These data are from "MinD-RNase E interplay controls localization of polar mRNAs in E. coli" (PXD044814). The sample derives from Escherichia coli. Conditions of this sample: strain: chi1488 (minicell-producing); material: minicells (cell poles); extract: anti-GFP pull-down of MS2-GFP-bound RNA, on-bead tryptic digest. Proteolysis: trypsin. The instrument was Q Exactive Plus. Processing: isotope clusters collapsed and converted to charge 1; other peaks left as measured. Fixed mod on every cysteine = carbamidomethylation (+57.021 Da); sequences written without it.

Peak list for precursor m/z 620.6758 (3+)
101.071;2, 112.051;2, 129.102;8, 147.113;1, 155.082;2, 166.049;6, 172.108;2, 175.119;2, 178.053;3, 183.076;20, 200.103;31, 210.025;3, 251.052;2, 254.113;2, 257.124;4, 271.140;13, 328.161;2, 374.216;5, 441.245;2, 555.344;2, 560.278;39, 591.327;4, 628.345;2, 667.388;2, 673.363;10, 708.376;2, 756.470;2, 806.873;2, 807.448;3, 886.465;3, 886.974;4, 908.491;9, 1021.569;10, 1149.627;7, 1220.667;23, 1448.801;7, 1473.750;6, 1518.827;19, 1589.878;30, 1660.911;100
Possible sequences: {"AQAAANIAQLTVNRYQK": "99%"}
Modified residues: none | Theoretical neutral mass: 1859.0013 Da | Backbone bonds with an ion: 11 of 16 | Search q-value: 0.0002 | From protein: Multidrug efflux pump subunit AcrA (acrA, P0AE07) | Position in protein: 115-131 | Residues whose order the peaks leave open: A1-Q2, A5-N6, N13-Q16
Peak annotations: imm Q 101.071 | y1-H2O 129.102 | y1 147.113 | a2 172.108 | b2-NH3 183.076 | b2 200.103 | b3-NH3 254.113 | internal-AAN 257.124 | b3 271.140 | internal-AAAN 328.161 | y11^2 667.388 | y5 708.376 | y6 807.448 | y16-NH3^2 886.465 | y16-NH3^2 13C 886.974 | y7 908.491 | y8 1021.569 | y9 1149.627 | y10 1220.667 | y13 1518.827 | y14 1589.878 | y15 1660.911